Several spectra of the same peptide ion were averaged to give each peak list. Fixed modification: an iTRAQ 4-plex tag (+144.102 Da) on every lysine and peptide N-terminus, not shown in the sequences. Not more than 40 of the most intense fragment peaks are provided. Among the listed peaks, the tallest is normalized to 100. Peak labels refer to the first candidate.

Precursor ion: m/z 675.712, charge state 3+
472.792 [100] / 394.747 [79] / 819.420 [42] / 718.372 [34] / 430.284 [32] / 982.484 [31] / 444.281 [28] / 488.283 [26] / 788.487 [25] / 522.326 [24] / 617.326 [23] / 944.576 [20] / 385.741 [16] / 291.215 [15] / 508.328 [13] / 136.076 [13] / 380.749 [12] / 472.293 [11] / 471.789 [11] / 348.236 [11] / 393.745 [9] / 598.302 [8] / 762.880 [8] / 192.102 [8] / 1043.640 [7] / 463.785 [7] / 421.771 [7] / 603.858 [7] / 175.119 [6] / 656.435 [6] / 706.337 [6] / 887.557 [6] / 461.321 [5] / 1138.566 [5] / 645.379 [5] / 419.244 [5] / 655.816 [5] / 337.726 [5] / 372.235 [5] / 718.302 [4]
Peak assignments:
175.119 → y1 +R
488.283 → y4 +ALE
617.326 → y5 +E
718.372 → y6 +T
819.420 → y7 +T
982.484 → y8 +Y
1138.566 → y10 +GV
337.726 → b4²⁺
788.487 → b5 +N
394.747 → b5²⁺
887.557 → b6 +V
444.281 → b6²⁺
944.576 → b7 +G
472.792 → b7²⁺
1043.640 → b8 +V
522.326 → b8²⁺
603.858 → b9²⁺ +Y
656.435 → b4-H2O
385.741 → b5-H2O²⁺
463.785 → b7-H2O²⁺
645.379 → b10-H2O²⁺
136.076 → imm(Y)
Match: KLGSNVGVYTTEALER (99%)
Mods: only the fixed ones; Molecular formula: C83[13C]6H149N23[15N]2O28; Calculated monoisotopic mass: 2024.1146 Da; Order taken from the database: K1-S4, A13-E15

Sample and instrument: Species sampled: Plasmodium falciparum. Dissociation method: HCD.